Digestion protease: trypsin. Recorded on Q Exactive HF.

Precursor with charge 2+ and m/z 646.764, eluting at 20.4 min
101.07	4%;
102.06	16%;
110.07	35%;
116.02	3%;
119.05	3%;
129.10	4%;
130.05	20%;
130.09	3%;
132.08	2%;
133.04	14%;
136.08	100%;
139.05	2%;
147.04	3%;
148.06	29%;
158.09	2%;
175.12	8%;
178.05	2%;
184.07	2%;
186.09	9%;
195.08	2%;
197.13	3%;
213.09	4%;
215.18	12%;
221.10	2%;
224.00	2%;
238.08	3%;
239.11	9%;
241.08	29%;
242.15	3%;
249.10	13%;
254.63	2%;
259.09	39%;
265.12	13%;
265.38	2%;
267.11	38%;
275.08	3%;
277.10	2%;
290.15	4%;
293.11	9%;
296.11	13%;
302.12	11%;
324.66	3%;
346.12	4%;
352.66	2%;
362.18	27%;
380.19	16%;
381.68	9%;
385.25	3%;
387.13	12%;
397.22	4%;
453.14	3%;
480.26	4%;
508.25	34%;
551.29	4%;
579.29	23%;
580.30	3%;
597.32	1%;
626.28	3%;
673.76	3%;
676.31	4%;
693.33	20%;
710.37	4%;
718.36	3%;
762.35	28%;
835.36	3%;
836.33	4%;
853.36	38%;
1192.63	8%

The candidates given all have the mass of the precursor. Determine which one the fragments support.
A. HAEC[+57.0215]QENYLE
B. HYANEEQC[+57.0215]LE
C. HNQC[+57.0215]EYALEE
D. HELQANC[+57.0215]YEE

D
The b and y ion matches total 1 for A, 1 for B, 2 for C and 9 for D.

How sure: 99%
Annotated peaks:
* 136.08 = immonium Y
* 259.09 = y2-H2O
* 267.11 = b2
* 853.36 = b7
* 110.07 = immonium H
* 508.25 = b4
* 148.06 = y1
* 362.18 = b3-H2O
* 579.29 = b5
* 693.33 = b6
* 130.05 = y1-H2O
* 380.19 = b3
* 102.06 = immonium E
* 133.04 = immonium C(cam)
* 265.12 = int(YE-CO)
* 249.10 = b2-H2O
* 186.09 = int(AN)
* 293.11 = int(YE)
* 239.11 = a2
* 480.26 = a4
* 346.12 = int(ANC[+57.0215])
* 290.15 = b5^2
* 676.31 = b6-NH3
* 551.29 = a5
* 101.07 = immonium Q
* 275.08 = int(NC[+57.0215])
* 453.14 = int(C[+57.0215]YE)
* 242.15 = int(LQ)
* 158.09 = int(AN-CO)
* 277.10 = y2